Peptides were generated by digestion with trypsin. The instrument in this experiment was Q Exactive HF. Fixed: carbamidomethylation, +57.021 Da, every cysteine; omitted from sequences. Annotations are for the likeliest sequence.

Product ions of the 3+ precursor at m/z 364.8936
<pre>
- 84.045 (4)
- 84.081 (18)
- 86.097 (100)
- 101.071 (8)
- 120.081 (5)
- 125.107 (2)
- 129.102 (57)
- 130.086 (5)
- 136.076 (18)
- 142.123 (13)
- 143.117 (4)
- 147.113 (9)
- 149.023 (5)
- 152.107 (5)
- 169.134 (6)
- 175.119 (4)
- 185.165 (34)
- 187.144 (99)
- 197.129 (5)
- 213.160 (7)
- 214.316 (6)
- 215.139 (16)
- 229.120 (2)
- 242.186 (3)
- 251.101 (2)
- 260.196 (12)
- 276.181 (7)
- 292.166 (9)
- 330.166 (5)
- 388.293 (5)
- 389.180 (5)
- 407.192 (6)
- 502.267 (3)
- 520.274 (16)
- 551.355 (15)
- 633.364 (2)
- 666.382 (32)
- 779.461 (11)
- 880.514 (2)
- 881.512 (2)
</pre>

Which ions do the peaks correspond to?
[(84.081, "Imm-K-NH3"), (86.097, "Imm-L/I"), (129.102, "y1-H2O"), (130.086, "y1-NH3"), (136.076, "Imm-Y"), (147.113, "y1"), (185.165, "a2"), (187.144, "internal LT-CO"), (197.129, "internal LT-H2O"), (213.160, "b2"), (215.139, "internal LT"), (229.120, "internal ID"), (242.186, "y2-H2O"), (260.196, "y2"), (276.181, "y4^2+"), (292.166, "internal YK"), (330.166, "internal TID"), (388.293, "y3"), (407.192, "internal DYK"), (520.274, "internal IDYK"), (551.355, "y4"), (666.382, "y5"), (779.461, "y6"), (880.514, "y7"), (881.512, "y7 iso1")]

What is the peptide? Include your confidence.
VLTIDYKLK
Probability: 99%

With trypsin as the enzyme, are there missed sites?
Total missed: 1 (after K7).

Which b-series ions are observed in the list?
b2.